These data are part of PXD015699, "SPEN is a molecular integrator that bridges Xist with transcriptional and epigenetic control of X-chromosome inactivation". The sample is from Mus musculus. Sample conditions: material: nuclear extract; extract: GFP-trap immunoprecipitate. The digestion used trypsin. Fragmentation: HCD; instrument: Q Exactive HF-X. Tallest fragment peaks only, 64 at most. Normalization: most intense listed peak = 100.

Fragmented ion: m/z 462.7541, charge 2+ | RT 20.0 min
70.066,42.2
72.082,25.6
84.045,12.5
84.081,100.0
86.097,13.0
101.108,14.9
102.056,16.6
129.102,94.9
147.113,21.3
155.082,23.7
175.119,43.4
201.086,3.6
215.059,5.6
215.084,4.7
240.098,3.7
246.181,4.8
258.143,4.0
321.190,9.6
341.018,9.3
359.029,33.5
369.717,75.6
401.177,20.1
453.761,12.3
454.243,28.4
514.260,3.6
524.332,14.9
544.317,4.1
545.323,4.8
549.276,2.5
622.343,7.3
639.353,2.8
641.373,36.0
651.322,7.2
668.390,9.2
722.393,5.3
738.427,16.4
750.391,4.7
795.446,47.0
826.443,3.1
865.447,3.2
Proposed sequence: REDIHVR
Probability correct: 0.98
PTMs: none; Chemical formula: C38H65N15O12; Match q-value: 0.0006
Peaks accounted for: 72.08 [imm. V] | 84.05 [imm. E-H2O] | 86.10 [imm. L/I] | 102.06 [imm. E] | 175.12 [y1] | 401.18 [b3] | 454.24 [prec-NH3^2] | 514.26 [b4] | 524.33 [y4] | 639.35 [y5] | 651.32 [b5] | 722.39 [a6] | 750.39 [b6]